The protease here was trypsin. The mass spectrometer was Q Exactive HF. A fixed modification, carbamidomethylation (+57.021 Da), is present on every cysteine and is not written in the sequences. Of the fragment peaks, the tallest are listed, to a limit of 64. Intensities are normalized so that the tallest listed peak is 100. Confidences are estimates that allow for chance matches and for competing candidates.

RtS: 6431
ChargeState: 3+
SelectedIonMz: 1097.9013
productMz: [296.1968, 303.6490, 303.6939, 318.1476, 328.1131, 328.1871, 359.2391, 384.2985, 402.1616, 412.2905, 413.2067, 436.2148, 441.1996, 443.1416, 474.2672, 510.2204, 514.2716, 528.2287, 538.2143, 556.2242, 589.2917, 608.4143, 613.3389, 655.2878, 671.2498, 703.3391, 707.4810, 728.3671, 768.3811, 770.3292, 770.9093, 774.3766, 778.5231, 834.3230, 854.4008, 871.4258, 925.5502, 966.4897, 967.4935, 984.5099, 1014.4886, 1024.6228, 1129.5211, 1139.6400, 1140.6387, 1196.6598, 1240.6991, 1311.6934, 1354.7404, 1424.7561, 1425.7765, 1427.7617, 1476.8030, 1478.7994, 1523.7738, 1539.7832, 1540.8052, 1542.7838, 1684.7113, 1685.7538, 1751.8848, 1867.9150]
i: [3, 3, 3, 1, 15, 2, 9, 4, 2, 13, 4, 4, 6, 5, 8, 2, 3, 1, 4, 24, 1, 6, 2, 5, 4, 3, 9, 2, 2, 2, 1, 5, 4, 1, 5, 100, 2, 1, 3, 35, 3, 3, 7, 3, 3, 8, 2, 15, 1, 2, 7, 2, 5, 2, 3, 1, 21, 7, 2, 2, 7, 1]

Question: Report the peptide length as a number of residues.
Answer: Number of residues: 31.

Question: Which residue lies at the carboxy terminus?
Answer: Arginine, written R.

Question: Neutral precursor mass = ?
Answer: 3290.682 Da, found by subtracting 1.00728 from the m/z and multiplying the difference by 3.

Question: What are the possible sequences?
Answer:
* KLGIPVVAM[+15.9949]VDTNADPDDIDVIIPANDDAIR (99%)

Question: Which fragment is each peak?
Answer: 296.1968 b6-NH3++, 318.1476 internal VAM[+15.9949], 328.1131 internal DPD, 328.1871 internal IDV, 359.2391 y3, 384.2985 a4, 402.1616 internal DTNA, 412.2905 b4, 436.2148 y8++, 441.1996 internal PDDI, 443.1416 internal DPDD, 474.2672 y4, 514.2716 internal PVVAM[+15.9949], 556.2242 internal PDDID, 589.2917 y5, 608.4143 b6, 613.3389 internal PVVAM[+15.9949]V, 703.3391 y6, 707.4810 b7, 770.9093 b15++, 774.3766 y7, 778.5231 b8, 854.4008 y8-NH3, 871.4258 y8, 925.5502 b9, 966.4897 y9-H2O, 967.4935 y9-NH3, 984.5099 y9, 1024.6228 b10, 1139.6400 b11, 1140.6387 b11 isotope, 1196.6598 y11, 1240.6991 b12, 1311.6934 y12, 1354.7404 b13, 1424.7561 y13, 1425.7765 b14, 1476.8030 b15-CH4SO, 1523.7738 b15-NH3, 1539.7832 y14, 1540.8052 b15, 1751.8848 y16, 1867.9150 b18